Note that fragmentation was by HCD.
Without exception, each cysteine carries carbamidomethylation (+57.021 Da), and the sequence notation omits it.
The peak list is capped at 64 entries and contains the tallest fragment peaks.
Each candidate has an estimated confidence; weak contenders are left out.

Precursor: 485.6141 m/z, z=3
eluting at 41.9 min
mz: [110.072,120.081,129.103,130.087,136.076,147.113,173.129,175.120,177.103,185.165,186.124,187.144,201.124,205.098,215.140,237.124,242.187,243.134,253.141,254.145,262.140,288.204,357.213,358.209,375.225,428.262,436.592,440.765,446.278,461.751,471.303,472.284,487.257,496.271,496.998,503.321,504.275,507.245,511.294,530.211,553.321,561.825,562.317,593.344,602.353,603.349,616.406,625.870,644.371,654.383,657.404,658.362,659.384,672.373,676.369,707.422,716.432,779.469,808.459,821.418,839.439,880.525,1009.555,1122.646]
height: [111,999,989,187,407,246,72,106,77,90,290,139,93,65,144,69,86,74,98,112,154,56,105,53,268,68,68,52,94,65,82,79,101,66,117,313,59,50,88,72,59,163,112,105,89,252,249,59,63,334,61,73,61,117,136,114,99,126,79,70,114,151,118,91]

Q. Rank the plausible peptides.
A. FGKLETYIKLDK
P(correct): 99%
Other candidates: none found

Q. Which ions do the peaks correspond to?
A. y_1 = 147.11, y_2 = 262.14, y_3 = 375.23, y_4 = 503.32, y_5 = 616.41, y_6 = 779.47, y_7 = 880.53, y_7++ = 440.77, y_8 = 1009.56, y_9 = 1122.65, y_9++ = 561.83, y_10++ = 625.87, y_11++ = 654.38, y_11+++ = 436.59, b_2 = 205.10, b_4 = 446.28, b_6 = 676.37, b_7 = 839.44, y_1-H2O = 129.10, y_1-NH3 = 130.09, y_3-H2O = 357.21, b_4-H2O = 428.26, b_6-H2O = 658.36, b_7-H2O = 821.42, a_2 = 177.10, internal GK = 186.12, internal LE-CO = 215.14, internal KL = 242.19, internal LE = 243.13, internal LETY = 507.25, imm(F) = 120.08, imm(Y) = 136.08